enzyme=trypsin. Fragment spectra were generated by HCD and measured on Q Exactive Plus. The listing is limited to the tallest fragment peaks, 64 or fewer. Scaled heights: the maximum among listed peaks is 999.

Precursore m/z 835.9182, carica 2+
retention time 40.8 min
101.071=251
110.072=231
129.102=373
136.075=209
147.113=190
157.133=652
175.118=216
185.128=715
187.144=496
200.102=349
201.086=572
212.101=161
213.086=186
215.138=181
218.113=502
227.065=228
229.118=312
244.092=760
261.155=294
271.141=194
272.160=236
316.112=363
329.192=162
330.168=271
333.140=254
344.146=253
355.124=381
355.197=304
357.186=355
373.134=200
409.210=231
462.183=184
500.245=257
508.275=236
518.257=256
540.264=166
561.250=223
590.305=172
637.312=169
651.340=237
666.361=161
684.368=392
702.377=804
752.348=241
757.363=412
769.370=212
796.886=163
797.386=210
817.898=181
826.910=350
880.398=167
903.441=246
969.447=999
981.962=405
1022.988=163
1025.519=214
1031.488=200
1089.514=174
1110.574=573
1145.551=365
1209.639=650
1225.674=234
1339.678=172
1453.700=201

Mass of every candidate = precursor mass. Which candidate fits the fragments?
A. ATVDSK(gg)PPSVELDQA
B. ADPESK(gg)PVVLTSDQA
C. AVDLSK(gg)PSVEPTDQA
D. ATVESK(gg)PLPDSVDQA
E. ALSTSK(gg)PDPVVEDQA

Candidate E, ALSTSK(gg)PDPVVEDQA.

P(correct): 0.99
Fragment ions: y9 = 969.45, b6 = 702.38, internal DQ = 244.09, b2 = 185.13, a2 = 157.13, b11 = 1209.64, b10 = 1110.57, y2-NH3 = 201.09, y2 = 218.11, y7 = 757.36, b6-H2O = 684.37, internal EDQ-H2O = 355.12, y3-NH3 = 316.11, prec-H2O 2+ = 826.91, y2-H2O = 200.10, internal VE = 229.12, b4-H2O = 355.20, internal STSK(gg) = 518.26, y3 = 333.14, internal VED = 344.15, Imm-Q = 101.07, internal PDPVV = 508.28, b3 = 272.16, internal PDPV = 409.21, y5 = 561.25, b13 = 1453.70, internal EDQ = 373.13, internal PD = 213.09, y4 = 462.18, internal PVVED = 540.26